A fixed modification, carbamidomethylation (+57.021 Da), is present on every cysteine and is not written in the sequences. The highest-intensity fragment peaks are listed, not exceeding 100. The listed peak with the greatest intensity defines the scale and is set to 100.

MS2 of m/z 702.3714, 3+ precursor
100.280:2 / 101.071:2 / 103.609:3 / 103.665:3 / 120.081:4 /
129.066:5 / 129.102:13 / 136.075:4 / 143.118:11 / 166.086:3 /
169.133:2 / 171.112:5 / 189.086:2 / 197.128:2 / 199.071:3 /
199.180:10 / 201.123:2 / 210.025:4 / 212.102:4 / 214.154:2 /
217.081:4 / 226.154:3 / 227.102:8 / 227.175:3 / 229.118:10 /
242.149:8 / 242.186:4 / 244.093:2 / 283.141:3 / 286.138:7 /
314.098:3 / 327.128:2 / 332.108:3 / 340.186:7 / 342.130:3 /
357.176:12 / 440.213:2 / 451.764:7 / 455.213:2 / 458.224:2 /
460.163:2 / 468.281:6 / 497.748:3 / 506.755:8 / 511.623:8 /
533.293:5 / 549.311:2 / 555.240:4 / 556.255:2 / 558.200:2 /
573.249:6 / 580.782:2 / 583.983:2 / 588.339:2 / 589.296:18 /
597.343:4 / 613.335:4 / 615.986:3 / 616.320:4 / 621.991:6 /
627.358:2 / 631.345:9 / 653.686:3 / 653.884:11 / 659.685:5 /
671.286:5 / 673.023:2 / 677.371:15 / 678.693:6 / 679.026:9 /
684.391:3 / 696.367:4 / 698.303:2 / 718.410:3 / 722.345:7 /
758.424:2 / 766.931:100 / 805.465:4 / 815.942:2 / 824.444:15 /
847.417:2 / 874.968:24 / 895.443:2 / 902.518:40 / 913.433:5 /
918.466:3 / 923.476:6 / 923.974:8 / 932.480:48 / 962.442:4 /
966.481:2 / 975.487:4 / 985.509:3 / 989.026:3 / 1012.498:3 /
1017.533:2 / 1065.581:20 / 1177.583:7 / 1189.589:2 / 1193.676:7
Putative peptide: AGIDTDPELKYPKGAGRVAF (secure, 99%)
Mods: none | Chemical formula: C95H149N25O29 | Calculated mass: 2104.0953 Da | Precursor error: -1.4 ppm | Explained intensity: 74% | Backbone bonds with an ion: 15 of 19 | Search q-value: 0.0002 | Observed mass: 2104.092 Da | Order taken from the database: G14-A15, G16-A19
Assigned peaks: a2 (101.071), immonium F (120.081), b2 (129.066), immonium Y (136.075), int(GI-CO) (143.118), y1 (166.086), int(GI) (171.112), int(DT-CO) (189.086), int(DT-H2O) (199.071), int(ID-CO) (201.123), a3 (214.154), int(DT) (217.081), int(PK) (226.154), int(PE) (227.102), int(ID) (229.118), b3 (242.149), int(LK) (242.186), int(GID) (286.138), int(DTD-H2O) (314.098), int(DTD) (332.108), int(PEL) (340.186), int(DPE) (342.130), b4 (357.176), b5-H2O (440.213), y9^2 (451.764), int(DPEL) (455.213), b5 (458.224), int(PELK) (468.281), y10^2 (533.293), y5 (549.311), b6-H2O (555.240), b6 (573.249), y11^2 (597.343), y17^3 (621.991), int(PELKY) (631.345), y12^2 (653.884), y18^3 (659.685), y7 (677.371), y19^3 (678.693), y19^3 iso1 (679.026), precursor-H2O^3 (696.367), y13^2 (718.410), y14-NH3^2 (758.424), y14^2 (766.931), y8 (805.465), y15^2 (824.444), y16^2 (874.968), y9 (902.518), y17-H2O^2 (923.476), y17-NH3^2 (923.974), y17^2 (932.480), y18^2 (989.026), y19^2 (1017.533), y10 (1065.581), y11 (1193.676)

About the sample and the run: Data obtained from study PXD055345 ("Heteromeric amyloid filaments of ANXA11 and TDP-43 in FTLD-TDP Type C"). The sample comes from Homo sapiens. Sample conditions: material: prefrontal cortex, sarkosyl-insoluble filament extract; clinical group: FTLD-TDP type C; extract: sarkosyl-insoluble, chymotrypsin digest; fraction: 4. The protein sample was treated with chymotrypsin for digestion. Mass spectrometer: Q Exactive Plus. Fragmentation method: HCD.